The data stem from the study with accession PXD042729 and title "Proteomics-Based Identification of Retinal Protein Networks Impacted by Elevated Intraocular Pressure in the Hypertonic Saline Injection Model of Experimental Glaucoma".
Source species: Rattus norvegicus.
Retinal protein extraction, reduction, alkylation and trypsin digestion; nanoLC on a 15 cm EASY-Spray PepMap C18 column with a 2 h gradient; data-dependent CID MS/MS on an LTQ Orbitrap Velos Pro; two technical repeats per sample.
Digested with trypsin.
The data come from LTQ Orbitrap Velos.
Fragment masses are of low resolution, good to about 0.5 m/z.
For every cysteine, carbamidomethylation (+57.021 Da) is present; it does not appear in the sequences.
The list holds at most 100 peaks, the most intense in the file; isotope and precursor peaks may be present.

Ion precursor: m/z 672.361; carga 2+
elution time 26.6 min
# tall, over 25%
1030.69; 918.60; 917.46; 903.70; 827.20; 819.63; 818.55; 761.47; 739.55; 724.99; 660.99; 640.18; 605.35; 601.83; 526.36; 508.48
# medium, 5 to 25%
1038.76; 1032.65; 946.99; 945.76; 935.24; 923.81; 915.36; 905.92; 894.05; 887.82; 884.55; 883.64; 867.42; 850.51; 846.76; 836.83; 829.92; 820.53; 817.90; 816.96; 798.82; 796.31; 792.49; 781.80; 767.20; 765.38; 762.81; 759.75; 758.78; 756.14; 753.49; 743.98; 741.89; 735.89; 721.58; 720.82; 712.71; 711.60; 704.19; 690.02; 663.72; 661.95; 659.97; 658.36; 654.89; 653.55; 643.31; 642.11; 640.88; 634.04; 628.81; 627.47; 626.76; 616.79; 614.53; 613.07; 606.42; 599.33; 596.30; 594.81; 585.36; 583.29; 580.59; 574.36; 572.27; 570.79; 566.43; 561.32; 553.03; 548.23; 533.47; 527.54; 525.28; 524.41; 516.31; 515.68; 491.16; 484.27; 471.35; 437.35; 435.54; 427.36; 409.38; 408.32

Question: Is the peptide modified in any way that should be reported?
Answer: None to report.

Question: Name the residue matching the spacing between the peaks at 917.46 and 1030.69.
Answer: Gap: 113.23 | Match: leucine or isoleucine (L/I) | Residue mass: 113.08

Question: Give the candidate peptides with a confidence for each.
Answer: EALIVGGVGCNVR
Conf.: firm
Other possibilities: none

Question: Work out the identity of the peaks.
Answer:
409.38 → b4-H2O
427.36 → b4
508.48 → b5-H2O
526.36 → b5
527.54 → b5 isotope
548.23 → y4
583.29 → b6
605.35 → y5
606.42 → y5 isotope
640.18 → b7
739.55 → b8
761.47 → y7
818.55 → y8
819.63 → y8 isotope
917.46 → y9
918.60 → y9 isotope
1030.69 → y10